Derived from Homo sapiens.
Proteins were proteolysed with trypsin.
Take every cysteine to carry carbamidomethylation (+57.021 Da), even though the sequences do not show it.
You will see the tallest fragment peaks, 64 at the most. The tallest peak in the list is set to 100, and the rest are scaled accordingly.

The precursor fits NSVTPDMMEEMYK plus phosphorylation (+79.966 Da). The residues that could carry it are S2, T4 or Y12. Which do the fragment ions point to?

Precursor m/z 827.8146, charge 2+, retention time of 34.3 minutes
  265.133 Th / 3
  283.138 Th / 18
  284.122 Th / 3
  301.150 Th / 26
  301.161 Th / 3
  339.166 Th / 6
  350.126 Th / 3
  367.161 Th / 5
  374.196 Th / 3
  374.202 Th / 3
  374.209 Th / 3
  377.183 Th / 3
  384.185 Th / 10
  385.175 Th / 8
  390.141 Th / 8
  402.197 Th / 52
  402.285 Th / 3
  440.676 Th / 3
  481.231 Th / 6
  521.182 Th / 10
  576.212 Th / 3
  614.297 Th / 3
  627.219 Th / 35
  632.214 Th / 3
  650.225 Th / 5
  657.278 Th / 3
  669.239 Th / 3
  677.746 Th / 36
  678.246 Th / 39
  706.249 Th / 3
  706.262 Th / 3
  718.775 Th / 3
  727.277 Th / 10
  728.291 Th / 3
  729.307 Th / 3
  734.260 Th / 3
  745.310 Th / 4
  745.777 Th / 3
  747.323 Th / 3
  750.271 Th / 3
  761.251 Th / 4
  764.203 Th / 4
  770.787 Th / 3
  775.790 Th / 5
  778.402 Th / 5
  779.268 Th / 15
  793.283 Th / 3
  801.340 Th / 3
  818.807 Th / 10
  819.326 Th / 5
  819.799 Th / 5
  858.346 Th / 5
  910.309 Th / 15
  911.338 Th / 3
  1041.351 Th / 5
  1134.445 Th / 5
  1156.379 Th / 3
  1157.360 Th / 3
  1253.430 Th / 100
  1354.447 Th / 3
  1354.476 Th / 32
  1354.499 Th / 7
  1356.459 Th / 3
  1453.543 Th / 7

Y12 carries the modification: NSVTPDMMEEMY[Phospho]K. ion(s): b4 at 402.197, y9(2+) at 627.219 and y9 at 1253.430 | fits: Y12 | does not fit: T4. When tested against b4 at 402.197, y10(2+) at 677.746 and y9 at 1253.430, the placement at Y12 holds and the placement at S2 does not.

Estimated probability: 99%
Assignments: 283.138 b3-H2O | 284.122 b3-NH3 | 301.150 b3 | 374.202 a4 | 384.185 b4-H2O | 385.175 b4-NH3 | 390.141 y2 | 402.197 b4 | 521.182 y3 | 627.219 y9(2+) | 632.214 y4-H2O | 650.225 y4 | 677.746 y10(2+) | 678.246 y10(2+)+i | 727.277 y11(2+) | 728.291 b7-NH3 | 745.310 b7 | 761.251 y5-H2O | 770.787 y12(2+) | 779.268 y5 | 818.807 precursor-H2O(2+) | 858.346 b8-H2O | 910.309 y6 | 1041.351 y7 | 1134.445 b10 | 1156.379 y8 | 1253.430 y9 | 1354.476 y10 | 1453.543 y11